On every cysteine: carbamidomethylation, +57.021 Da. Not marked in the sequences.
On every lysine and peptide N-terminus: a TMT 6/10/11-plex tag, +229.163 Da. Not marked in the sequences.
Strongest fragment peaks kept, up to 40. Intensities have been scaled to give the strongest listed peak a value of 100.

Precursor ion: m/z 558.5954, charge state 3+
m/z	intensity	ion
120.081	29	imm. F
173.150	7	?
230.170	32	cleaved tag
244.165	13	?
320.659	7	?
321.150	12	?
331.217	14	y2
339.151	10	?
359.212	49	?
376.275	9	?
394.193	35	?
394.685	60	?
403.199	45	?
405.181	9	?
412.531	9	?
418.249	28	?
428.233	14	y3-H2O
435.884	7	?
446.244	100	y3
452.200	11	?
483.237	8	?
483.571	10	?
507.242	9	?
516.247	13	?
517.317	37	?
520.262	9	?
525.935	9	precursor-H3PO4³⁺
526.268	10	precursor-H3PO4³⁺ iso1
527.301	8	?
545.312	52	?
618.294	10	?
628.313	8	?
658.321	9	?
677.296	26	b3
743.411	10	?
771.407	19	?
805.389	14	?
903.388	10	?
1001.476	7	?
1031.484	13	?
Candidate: GY[Phospho]FEHREDRR (highly likely)
Modified residues: phosphorylation on Y2; Formula: C66[13C]4H106N22[15N]O23P; Error: -1.8 ppm; Share of listed intensity explained: 30%; From protein: Heterogeneous nuclear ribonucleoprotein U-like protein 1 (HNRNPUL1, Q9BUJ2); Residues: 182-191; Organism: Homo sapiens; Residues the ladder does not order: G1-F3, E4-E7

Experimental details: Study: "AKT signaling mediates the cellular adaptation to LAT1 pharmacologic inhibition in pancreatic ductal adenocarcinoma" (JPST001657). Biological source: Homo sapiens. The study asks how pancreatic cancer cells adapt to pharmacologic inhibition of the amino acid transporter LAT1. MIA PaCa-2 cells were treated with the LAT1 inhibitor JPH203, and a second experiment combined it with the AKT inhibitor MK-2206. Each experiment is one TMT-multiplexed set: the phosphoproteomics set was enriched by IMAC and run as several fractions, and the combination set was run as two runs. Proteolysis was carried out with trypsin. Data acquired on Q Exactive.